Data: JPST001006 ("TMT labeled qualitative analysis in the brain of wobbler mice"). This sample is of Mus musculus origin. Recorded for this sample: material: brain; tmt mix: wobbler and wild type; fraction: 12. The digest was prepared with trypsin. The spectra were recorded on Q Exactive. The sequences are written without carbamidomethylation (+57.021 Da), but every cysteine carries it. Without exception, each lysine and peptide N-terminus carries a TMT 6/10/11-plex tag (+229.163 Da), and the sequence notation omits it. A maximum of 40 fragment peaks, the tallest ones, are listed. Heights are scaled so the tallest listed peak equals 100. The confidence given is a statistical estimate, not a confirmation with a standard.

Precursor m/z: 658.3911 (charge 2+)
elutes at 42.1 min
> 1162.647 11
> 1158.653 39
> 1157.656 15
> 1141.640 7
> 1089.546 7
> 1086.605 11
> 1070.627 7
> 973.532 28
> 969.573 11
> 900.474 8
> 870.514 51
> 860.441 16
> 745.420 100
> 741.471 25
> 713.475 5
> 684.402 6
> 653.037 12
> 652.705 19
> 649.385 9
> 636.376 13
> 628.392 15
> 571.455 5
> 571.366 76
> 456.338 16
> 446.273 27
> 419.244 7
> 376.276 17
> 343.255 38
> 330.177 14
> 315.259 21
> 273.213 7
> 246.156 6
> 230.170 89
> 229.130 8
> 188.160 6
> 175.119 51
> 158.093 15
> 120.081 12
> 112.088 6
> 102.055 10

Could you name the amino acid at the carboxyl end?
R = arginine.

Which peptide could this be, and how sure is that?
1. LLDGLEVTAR (99%)

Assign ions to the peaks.
- 102.055: immonium E
- 112.088: immonium R-17
- 158.093: y1-17
- 175.119: y1
- 229.130: y2-17
- 230.170: intact tag
- 246.156: y2
- 315.259: a1
- 330.177: y3-17
- 343.255: b1
- 446.273: y4
- 456.338: b2
- 571.366: b3
- 628.392: b4
- 649.385: precursor-18^2+
- 713.475: a5
- 741.471: b5
- 745.420: y7
- 860.441: y8
- 870.514: b6
- 969.573: b7
- 973.532: y9
- 1070.627: b8